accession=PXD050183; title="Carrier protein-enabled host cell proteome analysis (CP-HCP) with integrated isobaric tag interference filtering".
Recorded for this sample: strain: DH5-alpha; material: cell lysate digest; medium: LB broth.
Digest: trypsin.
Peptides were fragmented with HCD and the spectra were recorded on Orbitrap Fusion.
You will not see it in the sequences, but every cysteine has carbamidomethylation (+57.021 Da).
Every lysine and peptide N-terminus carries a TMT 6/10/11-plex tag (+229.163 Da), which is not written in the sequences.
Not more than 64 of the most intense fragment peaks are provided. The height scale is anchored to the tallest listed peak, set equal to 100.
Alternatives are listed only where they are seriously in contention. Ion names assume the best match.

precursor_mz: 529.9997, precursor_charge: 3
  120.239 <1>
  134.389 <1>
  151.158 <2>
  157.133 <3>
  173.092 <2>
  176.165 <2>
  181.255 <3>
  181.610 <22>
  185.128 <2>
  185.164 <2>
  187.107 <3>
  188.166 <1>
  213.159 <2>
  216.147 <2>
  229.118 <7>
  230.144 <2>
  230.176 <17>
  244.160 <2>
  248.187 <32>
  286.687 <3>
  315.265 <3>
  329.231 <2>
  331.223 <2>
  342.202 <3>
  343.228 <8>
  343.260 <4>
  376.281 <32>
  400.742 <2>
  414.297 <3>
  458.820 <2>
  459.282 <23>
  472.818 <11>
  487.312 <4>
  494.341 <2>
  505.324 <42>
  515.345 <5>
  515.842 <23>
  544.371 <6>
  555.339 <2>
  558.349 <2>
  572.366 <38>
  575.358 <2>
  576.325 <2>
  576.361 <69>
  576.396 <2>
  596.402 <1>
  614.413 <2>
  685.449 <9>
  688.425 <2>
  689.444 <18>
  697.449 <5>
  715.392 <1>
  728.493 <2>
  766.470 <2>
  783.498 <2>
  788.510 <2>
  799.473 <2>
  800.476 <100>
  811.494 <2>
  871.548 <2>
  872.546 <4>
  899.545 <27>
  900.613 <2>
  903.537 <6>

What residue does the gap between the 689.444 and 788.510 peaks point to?
For a gap of 99.066, the match is valine (V), with residue mass 99.068.

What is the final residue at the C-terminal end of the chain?
Lysine (K)

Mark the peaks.
y1 +K 376.28
y2 +E 505.32
y3 +A 576.36
y4 +I 689.44
y5 +V 788.51
y6 +D 903.54
b1 +T 331.22
b2 +Q 459.28
b3 +L 572.37
b4 +I 685.45
b5 +D 800.48
b6 +V 899.55
y2-H2O 487.31
y2-H2O++ 244.16
y3-H2O 558.35
b3-NH3 555.34
a3 544.37
a6 871.55
int(IA-CO) 157.13
int(IA) 185.13

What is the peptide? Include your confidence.
TQLIDVIAEK [very strong]